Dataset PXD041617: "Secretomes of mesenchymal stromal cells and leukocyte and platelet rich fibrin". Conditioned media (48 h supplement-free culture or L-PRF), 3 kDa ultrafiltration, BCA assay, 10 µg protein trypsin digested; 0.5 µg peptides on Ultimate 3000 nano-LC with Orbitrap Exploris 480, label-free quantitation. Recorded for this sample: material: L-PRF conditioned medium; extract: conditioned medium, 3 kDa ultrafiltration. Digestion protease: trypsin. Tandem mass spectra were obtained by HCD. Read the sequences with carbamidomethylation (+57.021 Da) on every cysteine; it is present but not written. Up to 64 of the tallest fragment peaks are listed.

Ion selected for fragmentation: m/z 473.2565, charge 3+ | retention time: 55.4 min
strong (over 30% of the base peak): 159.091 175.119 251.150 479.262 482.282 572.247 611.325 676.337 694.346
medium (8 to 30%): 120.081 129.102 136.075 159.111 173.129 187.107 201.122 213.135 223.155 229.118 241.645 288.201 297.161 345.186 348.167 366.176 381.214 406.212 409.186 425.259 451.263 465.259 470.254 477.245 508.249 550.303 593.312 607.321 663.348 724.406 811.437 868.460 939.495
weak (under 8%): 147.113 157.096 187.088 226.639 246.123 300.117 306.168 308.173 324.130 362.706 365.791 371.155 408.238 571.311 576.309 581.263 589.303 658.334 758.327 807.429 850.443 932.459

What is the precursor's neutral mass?
With 1.00728 as the proton mass, (m/z − 1.00728) × 3 = 1416.748 Da.

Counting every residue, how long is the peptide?
It contains 13 residues.

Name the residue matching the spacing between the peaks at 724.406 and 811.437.
The interval measures 87.031 and matches serine (S), residue mass 87.032.

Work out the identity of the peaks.
175.119 y1, 288.201 y2, 425.259 y3, 213.135 y3++, 482.282 y4, 241.645 y4++, 611.325 y5, 306.168 y5++, 724.406 y6, 362.706 y6++, 811.437 y7, 868.460 y8, 939.495 y9, 470.254 y9++, 251.150 b2, 366.176 b3, 479.262 b4, 550.303 b5, 607.321 b6, 694.346 b7, 807.429 b8, 408.238 y3-NH3, 465.259 y4-NH3, 593.312 y5-H2O, 297.161 y5-H2O++, 850.443 y8-H2O, 348.167 b3-H2O, 589.303 b6-H2O, 676.337 b7-H2O, 223.155 a2, 451.263 a4, 173.129 int(SL-CO), 201.122 int(SL), 229.118 int(LD), 308.173 int(GHL), 324.130 int(EGH)

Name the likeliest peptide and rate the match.
HLDIAGSLEGHLR [confident]

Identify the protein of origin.
Apolipoprotein B-100 (APOB, P04114), residues 3658 to 3670.